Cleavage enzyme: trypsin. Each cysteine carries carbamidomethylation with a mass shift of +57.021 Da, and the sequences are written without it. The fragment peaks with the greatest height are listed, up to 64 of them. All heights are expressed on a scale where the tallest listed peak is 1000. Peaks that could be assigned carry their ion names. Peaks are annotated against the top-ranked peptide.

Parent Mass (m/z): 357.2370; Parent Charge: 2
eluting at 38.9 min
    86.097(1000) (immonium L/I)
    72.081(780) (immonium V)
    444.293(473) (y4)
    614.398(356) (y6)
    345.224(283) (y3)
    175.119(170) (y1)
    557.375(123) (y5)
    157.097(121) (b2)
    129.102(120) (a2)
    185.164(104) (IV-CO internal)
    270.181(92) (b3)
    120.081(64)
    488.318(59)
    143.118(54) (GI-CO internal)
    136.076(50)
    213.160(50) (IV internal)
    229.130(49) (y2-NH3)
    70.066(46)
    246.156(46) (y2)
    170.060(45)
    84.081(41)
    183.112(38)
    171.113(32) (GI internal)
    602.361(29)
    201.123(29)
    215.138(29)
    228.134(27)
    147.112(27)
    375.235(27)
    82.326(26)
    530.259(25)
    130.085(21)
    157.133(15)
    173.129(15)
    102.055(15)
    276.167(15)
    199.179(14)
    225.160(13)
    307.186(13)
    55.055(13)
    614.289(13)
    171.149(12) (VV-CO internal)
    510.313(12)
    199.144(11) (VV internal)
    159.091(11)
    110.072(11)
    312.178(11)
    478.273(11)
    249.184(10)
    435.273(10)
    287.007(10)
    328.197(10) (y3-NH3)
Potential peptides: {"VGIVVAR": "secure, 99%"}
PTMs: none; Formula: C32H60N10O8; Theoretical neutral mass: 712.4596 Da; Intensity explained: 83%; Bonds covered: 6 of 6; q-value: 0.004; Stretches of unproven order: none